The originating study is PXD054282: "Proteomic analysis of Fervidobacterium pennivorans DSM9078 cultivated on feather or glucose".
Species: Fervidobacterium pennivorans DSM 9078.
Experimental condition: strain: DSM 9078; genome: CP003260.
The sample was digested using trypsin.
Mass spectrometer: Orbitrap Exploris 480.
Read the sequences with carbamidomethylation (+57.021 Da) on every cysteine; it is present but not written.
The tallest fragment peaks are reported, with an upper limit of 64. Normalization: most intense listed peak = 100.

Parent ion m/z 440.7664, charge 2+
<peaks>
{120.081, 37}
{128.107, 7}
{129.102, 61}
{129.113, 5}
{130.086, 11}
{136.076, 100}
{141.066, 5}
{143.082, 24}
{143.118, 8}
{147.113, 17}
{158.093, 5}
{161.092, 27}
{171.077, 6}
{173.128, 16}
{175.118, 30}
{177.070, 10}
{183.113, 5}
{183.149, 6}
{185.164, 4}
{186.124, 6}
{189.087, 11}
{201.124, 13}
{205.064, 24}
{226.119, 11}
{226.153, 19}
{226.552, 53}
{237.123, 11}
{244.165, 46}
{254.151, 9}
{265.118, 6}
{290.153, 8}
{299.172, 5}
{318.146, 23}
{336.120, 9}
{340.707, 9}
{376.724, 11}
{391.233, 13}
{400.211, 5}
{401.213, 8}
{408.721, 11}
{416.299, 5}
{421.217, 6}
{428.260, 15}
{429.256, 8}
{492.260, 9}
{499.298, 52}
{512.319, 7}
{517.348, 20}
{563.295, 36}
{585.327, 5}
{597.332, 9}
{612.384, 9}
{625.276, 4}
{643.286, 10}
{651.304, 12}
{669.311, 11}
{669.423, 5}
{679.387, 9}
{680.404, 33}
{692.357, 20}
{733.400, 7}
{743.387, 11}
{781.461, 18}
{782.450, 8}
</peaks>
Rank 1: VTYTIKR
Confidence in the match: strong, 95%
Elemental formula: C40H69N11O11
Monoisotopic mass: 879.5178 Da
Precursor error: +0.5 ppm
Cleavages seen: 5 of 6
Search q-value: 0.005
Observed mass: 879.518 Da
Termini: one end was not made by the enzyme
Peak identities: 129.11 is imm(R); 136.08 is imm(Y); 158.09 is y1-NH3; 173.13 is a2; 175.12 is y1; 183.11 is b2-H2O; 201.12 is b2; 340.71 is y5++; 391.23 is y6++; 416.30 is y3; 517.35 is y4; 680.40 is y5; 781.46 is y6